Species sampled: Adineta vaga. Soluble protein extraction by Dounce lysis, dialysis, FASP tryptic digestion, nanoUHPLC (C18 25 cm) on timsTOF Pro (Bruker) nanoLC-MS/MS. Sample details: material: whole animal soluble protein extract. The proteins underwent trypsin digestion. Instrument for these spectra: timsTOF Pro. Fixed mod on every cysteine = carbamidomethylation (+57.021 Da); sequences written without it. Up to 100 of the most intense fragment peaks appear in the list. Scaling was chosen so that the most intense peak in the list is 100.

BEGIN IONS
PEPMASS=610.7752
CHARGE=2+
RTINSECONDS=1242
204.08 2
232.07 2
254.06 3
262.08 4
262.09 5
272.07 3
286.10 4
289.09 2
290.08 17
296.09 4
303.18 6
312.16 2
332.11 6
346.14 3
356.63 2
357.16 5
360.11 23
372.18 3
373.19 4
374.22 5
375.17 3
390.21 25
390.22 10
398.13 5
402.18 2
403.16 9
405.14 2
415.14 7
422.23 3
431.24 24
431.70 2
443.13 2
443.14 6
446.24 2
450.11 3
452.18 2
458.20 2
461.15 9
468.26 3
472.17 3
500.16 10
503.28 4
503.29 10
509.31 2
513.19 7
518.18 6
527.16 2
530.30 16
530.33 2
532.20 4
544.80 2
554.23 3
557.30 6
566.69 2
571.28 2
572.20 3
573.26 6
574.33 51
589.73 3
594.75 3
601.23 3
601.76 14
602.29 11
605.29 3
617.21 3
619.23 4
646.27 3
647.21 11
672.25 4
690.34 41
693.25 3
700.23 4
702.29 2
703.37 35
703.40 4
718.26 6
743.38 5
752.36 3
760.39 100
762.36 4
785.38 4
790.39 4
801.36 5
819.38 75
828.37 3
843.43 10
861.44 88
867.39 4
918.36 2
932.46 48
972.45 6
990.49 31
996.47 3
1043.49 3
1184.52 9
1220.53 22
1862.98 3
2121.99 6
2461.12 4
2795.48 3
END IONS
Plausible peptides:
* DDETGEALSQR | 0.99
Chemical formula: C47H77N15O23 | Monoisotopic mass: 1219.5317 Da | Intensity explained: 51% | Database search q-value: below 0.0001 | Precursor neutral mass: 1219.536 Da | Order taken from the database: Q10-R11
Fragment ions:
303.18,y2 +QR
390.21,y3 +S
503.29,y4 +L
574.33,y5 +A
703.37,y6 +E
760.39,y7 +G
861.44,y8 +T
990.49,y9 +E
360.11,b3 +DDE
461.15,b4 +T
518.18,b5 +G
647.21,b6 +E
718.26,b7 +A
918.36,b9 +LS
373.19,y3-NH3
557.30,y5-NH3
743.38,y7-NH3
372.18,y7-NH3++
843.43,y8-H2O
443.14,b4-H2O
500.16,b5-H2O
700.23,b7-H2O
332.11,a3
601.76,parent-H2O++
1220.53,parent